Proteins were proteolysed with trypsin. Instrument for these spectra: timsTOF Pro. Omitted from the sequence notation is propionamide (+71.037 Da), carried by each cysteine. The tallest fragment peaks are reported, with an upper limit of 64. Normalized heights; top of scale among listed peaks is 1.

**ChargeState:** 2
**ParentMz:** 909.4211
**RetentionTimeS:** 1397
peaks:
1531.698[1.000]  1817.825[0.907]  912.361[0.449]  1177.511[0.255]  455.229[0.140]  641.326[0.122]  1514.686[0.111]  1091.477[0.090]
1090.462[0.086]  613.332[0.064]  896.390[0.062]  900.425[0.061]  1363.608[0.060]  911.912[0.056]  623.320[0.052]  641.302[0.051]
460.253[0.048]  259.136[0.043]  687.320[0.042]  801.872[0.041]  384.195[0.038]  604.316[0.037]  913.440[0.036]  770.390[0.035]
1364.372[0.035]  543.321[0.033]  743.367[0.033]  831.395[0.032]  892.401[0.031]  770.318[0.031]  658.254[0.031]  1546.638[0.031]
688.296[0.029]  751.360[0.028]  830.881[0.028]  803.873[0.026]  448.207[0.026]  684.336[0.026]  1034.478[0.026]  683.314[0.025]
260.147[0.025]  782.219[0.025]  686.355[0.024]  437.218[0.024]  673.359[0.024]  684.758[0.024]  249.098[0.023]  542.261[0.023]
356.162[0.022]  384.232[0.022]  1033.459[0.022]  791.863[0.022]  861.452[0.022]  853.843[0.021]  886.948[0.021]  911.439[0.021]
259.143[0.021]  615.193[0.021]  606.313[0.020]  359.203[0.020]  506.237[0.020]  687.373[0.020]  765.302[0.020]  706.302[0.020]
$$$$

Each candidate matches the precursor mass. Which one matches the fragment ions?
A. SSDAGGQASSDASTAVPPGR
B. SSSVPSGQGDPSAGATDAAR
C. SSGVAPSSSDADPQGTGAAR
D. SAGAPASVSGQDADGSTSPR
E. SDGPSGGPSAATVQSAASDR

Answer: D (SAGAPASVSGQDADGSTSPR). Counting the matched b and y ions gives 0 for A, 1 for B, 0 for C, 15 for D and 1 for E.

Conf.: 0.99
Fragment annotation: 359.203: y3, 460.253: y4, 604.316: y6, 1033.459: y10, 1090.462: y11, 1177.511: y12, 1363.608: y14, 1531.698: y16, 801.872: y17++, 384.195: b5, 455.229: b6, 542.261: b7, 641.326: b8, 913.440: b11, 1546.638: b18, 1514.686: y16-NH3, 437.218: b6-H2O, 623.320: b8-H2O, 613.332: a8, 900.425: precursor-H2O++, 1817.825: precursor